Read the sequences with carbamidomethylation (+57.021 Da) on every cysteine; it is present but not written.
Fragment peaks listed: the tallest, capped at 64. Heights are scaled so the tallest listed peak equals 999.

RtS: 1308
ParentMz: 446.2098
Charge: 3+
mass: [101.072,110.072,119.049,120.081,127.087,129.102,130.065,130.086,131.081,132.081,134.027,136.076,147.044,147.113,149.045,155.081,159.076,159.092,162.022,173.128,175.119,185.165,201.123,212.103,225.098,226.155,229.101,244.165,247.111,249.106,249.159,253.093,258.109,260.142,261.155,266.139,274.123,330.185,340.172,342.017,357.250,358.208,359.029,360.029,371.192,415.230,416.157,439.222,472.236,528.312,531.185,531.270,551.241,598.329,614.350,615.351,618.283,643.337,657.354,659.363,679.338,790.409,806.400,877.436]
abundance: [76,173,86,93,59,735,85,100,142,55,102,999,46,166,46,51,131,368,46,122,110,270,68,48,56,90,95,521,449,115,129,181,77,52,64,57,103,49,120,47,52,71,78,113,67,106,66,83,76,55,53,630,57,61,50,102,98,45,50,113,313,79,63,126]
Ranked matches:
- TGDWSMKPVCR 0.99
Chemical formula: C56H89N17O17S2; Calculated mass: 1335.6064 Da; Bond coverage: 7 of 10; Protein's organism: Salmo salar; Residues the ladder does not order: D3-W4, P8-C10
Assignments:
131.081: a2
159.076: b2
159.092: imm(W)
175.119: y1
266.139: y4++
330.185: y5++
439.222: y7++
531.270: y4
618.283: y10++
659.363: y5
790.409: y6
877.436: y7

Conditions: Origin (species): Salmo salar. Enzyme: trypsin. Mass spectrometer: Q Exactive. Fragmentation method: HCD.